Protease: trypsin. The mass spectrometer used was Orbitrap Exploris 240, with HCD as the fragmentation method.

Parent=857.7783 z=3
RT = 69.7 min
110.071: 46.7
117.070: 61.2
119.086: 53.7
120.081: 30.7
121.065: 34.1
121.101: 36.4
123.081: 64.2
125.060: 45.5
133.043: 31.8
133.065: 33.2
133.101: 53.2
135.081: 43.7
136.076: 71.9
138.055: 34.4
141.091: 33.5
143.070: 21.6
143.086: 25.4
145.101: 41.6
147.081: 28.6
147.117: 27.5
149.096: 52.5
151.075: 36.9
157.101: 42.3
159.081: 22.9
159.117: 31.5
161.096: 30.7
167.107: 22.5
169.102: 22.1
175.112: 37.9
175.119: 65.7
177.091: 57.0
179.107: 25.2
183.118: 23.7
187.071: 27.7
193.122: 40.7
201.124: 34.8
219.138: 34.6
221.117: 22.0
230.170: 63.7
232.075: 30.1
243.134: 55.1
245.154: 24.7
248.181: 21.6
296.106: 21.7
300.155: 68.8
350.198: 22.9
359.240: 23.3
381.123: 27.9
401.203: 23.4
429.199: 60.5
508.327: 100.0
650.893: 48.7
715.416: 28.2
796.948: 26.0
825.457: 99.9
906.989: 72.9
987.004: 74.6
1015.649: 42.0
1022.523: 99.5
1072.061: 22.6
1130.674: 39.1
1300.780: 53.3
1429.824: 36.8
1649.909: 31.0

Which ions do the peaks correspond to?
133.043 -> imm. C(cam), 136.076 -> imm. Y, 175.119 -> y_1, 187.071 -> b_2, 230.170 -> tag ion, 232.075 -> int AC[+57.0215], 243.134 -> int IE, 300.155 -> b_3, 359.240 -> y_3, 381.123 -> int C[+57.0215]YG, 401.203 -> a_4, 429.199 -> b_4, 508.327 -> y_7++, 650.893 -> y_10++, 715.416 -> y_11++, 796.948 -> y_12++, 825.457 -> y_13++, 906.989 -> y_14++, 987.004 -> y_15++, 1015.649 -> y_7, 1022.523 -> y_16++, 1072.061 -> y_17++, 1130.674 -> y_8, 1300.780 -> y_10, 1429.824 -> y_11, 1649.909 -> y_13

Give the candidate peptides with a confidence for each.
ADIEVAC[+57.0215]YGYEGIDAVK[+229.1629]EALR
Assignment confidence: 99%

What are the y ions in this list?
y1, y3, y7, y8, y10, y11, y12, y13, y14, y15, y16 and y17.

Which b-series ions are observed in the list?
b2, b3 and b4.

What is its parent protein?
Eukaryotic translation initiation factor 2 subunit 1 (Eif2s1, Q6ZWX6), residues 193 to 213.